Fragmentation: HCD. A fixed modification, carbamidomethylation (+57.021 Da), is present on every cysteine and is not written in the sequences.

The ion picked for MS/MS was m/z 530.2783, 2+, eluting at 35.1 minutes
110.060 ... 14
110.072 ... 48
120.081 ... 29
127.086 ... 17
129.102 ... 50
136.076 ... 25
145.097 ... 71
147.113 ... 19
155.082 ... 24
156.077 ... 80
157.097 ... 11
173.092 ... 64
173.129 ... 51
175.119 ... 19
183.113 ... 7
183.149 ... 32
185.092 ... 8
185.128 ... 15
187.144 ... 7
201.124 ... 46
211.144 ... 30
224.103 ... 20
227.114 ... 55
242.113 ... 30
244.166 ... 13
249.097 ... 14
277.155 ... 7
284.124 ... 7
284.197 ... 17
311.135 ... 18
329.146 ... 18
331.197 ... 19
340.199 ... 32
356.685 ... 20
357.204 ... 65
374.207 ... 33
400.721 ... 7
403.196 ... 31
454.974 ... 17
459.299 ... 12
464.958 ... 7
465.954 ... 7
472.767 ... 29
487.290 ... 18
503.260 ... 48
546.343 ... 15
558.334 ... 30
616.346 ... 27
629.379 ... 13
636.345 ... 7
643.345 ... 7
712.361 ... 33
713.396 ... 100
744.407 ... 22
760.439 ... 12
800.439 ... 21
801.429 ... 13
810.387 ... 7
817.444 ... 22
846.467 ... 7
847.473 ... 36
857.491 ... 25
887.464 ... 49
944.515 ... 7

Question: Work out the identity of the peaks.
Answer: 713.396 = y(6), 156.077 = y(1), 145.097 = a(2), 357.204 = y(6)²⁺, 173.092 = b(2), 227.114 = y(2), 887.464 = y(8), 503.260 = y(4), 110.072 = immonium H, 374.207 = int PLY, 340.199 = y(3), 183.149 = int PL-CO, 242.113 = b(3)-H2O, 211.144 = int PL, 558.334 = int PLYLA, 616.346 = y(5), 136.076 = immonium Y, 155.082 = b(2)-H2O, 800.439 = y(7), 329.146 = b(4)-H2O, 487.290 = int PLYL, 185.128 = int LA, 157.097 = int SP-CO, 185.092 = int SP, 277.155 = int LY, 400.721 = y(7)²⁺

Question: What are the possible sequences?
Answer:
* ATSSPLYLAH, 99%

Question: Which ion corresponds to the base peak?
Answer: It is y(6) at m/z 713.396: the last 6 residues (PLYLAH), charge 1+.

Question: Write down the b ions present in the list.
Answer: b2.

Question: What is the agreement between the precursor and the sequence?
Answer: Since the calculated m/z is 530.2771, the error works out to +2.3 ppm.

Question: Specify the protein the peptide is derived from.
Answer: Lymphotoxin-alpha (LTA, P01374), residues 124 to 133.